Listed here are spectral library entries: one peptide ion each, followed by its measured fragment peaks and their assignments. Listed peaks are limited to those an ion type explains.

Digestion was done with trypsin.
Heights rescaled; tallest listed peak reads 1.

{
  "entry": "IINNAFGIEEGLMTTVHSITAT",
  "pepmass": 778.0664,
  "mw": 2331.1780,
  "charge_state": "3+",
  "mz": [104.05,110.07,173.09,191.10,199.18,203.10,227.17,229.09,259.09,274.14,300.13,316.11,341.21,413.21,439.23,447.20,455.26,509.27,526.30,611.32,629.33,656.33,673.37,713.36,730.39,811.43,826.44,829.44,843.48,912.47,930.49,955.48,972.52,1043.52,1061.53,1141.56,1158.58],
  "y": [0.40,0.23,0.97,0.55,1.00,0.62,0.45,0.45,0.20,0.45,0.57,0.21,0.23,0.36,0.25,0.16,0.18,0.31,0.64,0.18,0.38,0.32,0.23,0.56,0.46,0.28,0.46,0.19,0.39,0.22,0.62,0.26,0.20,0.28,0.48,0.33,0.48],
  "assignment": ["imm M","imm H","y2-H2O","y2","a2","internal-TT","b2","internal-NN","internal-EE","y3-H2O","internal-NNA","internal-EEG","b3","internal-INNA","internal-TTVH","internal-NNAF","b4","b5-NH3","b5","y6-H2O","y6","b6-NH3","b6","b7-NH3","b7","y8-H2O","b8-NH3","y8","b8","y9-H2O","y9","b9-NH3","b9","y10-H2O","y10","b11-NH3","b11"]
}
Confidence: very high

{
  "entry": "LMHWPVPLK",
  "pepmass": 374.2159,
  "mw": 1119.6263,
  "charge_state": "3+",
  "mz": [110.07,147.11,159.09,217.14,260.20,333.17,382.19,438.76,455.19,540.28,553.37,568.27,637.33,665.32,739.45],
  "y": [0.41,1.00,0.86,0.22,0.51,0.18,0.44,0.08,0.33,0.16,0.26,0.30,0.51,0.22,0.21],
  "assignment": ["imm H","y1","imm W","a2","y2","b5++","b3","y7++","internal-MHW","a4","y5","b4","a5","b5","y6"]
}
Confidence: very high

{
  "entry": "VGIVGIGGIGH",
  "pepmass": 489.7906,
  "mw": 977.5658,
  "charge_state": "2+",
  "mz": [110.07,129.10,157.10,195.09,213.10,228.13,242.19,270.18,277.16,285.16,383.20,440.23,553.31,610.33,653.40,709.40,879.50],
  "y": [0.18,0.46,0.15,0.06,0.84,0.05,0.06,0.53,0.06,0.09,0.16,0.64,0.18,1.00,0.15,0.68,0.21],
  "assignment": ["imm H","a2","b2","y2-H2O","y2","internal-GIG","a3","b3","y6++","internal-GIGG","y4","y5","y6","y7","b8","y8","y10"]
}
Confidence: very high

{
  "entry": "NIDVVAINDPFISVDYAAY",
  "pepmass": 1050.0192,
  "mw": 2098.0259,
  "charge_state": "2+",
  "mz": [136.08,182.08,187.11,200.14,215.10,228.13,235.11,245.13,251.10,253.12,279.10,302.13,314.17,343.16,350.13,358.21,385.21,421.17,442.23,445.24,541.30,595.31,612.34,659.34,708.39,725.42,937.46,954.49,1198.61,1311.70],
  "y": [0.71,0.41,0.13,0.54,0.11,0.63,0.17,0.17,0.15,0.26,0.20,0.29,0.12,1.00,0.30,0.17,0.14,0.12,0.96,0.10,0.55,0.31,0.72,0.37,0.13,0.45,0.13,0.24,0.23,0.11],
  "assignment": ["imm Y","y1","internal-SV","a2","internal-DV","b2","y2-H2O","internal-PF","internal-DY-CO","y2","internal-DY","internal-SVD","internal-DVV","b3","internal-DYA","internal-PFI","internal-DVVA","internal-DYAA","b4","internal-PFIS","b5","b6-NH3","b6","internal-PFISVD","b7-NH3","b7","b9-NH3","b9","b11","b12"]
}
Confidence: very high

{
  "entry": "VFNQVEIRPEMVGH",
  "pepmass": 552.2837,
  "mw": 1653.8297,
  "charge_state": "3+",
  "mz": [110.07,120.08,156.08,195.09,213.10,219.15,243.11,247.14,262.12,312.16,342.18,390.18,669.30,825.41,938.49,1049.52,1067.53,1166.60,1276.64,1294.66,1391.67,1408.70,1555.77],
  "y": [0.41,1.00,0.75,0.07,0.47,0.56,0.21,0.16,0.07,0.08,0.06,0.05,0.10,0.16,0.16,0.07,0.31,0.56,0.17,0.14,0.15,0.48,0.15],
  "assignment": ["imm H","imm F","y1","y2-H2O","y2","a2","internal-NQ","b2","internal-FN","y3","internal-NQV","internal-FNQ","y6","y7","y8","y9-H2O","y9","y10","y11-H2O","y11","y12-NH3","y12","y13"]
}
Confidence: very high